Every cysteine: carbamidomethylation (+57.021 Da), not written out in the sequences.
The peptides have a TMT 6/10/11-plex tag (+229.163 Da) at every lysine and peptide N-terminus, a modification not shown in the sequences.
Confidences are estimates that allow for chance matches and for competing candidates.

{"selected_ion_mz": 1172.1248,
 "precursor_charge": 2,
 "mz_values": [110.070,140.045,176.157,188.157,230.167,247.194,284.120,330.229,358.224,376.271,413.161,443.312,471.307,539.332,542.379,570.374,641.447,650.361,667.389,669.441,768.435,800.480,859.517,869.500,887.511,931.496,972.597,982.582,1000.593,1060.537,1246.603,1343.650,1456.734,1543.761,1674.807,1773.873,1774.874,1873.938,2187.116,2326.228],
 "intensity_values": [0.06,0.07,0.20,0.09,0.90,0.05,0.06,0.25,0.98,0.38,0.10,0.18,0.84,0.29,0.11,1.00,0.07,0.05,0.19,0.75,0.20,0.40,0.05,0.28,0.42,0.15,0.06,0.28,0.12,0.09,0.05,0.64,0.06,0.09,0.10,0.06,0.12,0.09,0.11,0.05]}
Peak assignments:
b3: 570.374
b1: 358.224
cleaved tag: 230.167
b2: 471.307
b4: 669.441
y9: 1343.650
b6: 887.511
b5: 800.480
y1: 376.271
y2: 539.332
b6-18: 869.500
b7-18: 982.582
a1: 330.229
y4: 768.435
y3: 667.389
a2: 443.312
y5: 931.496
y13 isotope: 1774.874
b7: 1000.593
a3: 542.379
int. PGEE: 413.161
y12: 1674.807
y11: 1543.761
y6: 1060.537
a4: 641.447
y10: 1456.734
y13: 1773.873
int. PGE: 284.120
a7: 972.597
a6: 859.517
y8: 1246.603
y3-17: 650.361
Proposed peptide: QIVVMSLPGEEYTQYK
Conf.: 90%
Formula: C101[13C]8H173N21[15N]2O31S
Mass error: -10.5 ppm
Explained intensity: 93%
Bonds covered: 14 of 15
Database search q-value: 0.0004
Source protein: Agmatine deiminase (NEMVEDRAFT_v1g201408, A7RSD4)
Taxon: Nematostella vectensis
Observed mass: 2342.235 Da
Stretches of unproven order: G9-E10

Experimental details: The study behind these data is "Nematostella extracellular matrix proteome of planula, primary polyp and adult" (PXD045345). The sample was prepared from Nematostella vectensis. Conditions of this sample: material: decellularized mesoglea (extracellular matrix). Cleavage enzyme: trypsin. Spectrometer: Q Exactive.